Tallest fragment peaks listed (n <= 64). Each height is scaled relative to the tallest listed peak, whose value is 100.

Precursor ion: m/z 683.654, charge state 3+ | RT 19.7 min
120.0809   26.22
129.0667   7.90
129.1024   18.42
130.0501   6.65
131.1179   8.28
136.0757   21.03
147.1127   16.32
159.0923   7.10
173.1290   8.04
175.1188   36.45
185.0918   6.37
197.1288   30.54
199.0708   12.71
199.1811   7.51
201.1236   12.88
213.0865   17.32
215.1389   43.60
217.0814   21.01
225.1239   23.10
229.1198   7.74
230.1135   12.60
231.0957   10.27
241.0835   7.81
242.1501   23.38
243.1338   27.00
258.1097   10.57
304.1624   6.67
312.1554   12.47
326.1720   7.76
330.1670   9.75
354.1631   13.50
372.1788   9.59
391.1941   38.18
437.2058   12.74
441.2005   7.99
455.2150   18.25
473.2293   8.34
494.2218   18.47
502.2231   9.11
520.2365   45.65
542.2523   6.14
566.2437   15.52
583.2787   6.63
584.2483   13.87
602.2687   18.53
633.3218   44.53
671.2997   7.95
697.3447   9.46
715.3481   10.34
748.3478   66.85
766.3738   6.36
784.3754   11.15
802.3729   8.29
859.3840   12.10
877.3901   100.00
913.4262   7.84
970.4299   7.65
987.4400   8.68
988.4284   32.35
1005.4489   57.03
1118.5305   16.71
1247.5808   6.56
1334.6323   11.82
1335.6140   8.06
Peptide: ELETQ[Deamidated]ISELQEDLESER, probability 99%
Calculated monoisotopic mass: 2047.9433 Da | Explained intensity: 76% | Backbone bonds with an ion: 15 of 16 | Residues the ladder does not order: E1-L2
Annotation: y1 at 175.1188 | y2 at 304.1624 | y3 at 391.1941 | y4 at 520.2365 | y5 at 633.3218 | y6 at 748.3478 | y7 at 877.3901 | y8 at 1005.4489 | y9 at 1118.5305 | y10 at 1247.5808 | b2 at 243.1338 | b3 at 372.1788 | b4 at 473.2293 | b5 at 602.2687 | b6 at 715.3481 | b7 at 802.3729 | y4-18 at 502.2231 | y7-18 at 859.3840 | y8-18 at 987.4400 | y8-17 at 988.4284 | y8-18^2 at 494.2218 | b2-18 at 225.1239 | b3-18 at 354.1631 | b4-18 at 455.2150 | b6-18 at 697.3447 | b7-18 at 784.3754 | b8-18 at 913.4262 | a2 at 215.1389 | internal IS-28 at 173.1290 | internal SE-18 at 199.0708 | internal IS at 201.1236 | internal ET-18 at 213.0865 | internal SE at 217.0814 | internal DL at 229.1198 | internal QE-28 at 230.1135 | internal ET at 231.0957 | internal LQ at 242.1501 | internal QE at 258.1097 | internal Q[Deamidated]IS-18 at 312.1554 | internal Q[Deamidated]IS at 330.1670

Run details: Proteins were subjected to digestion with trypsin. Precursor fragmentation: HCD.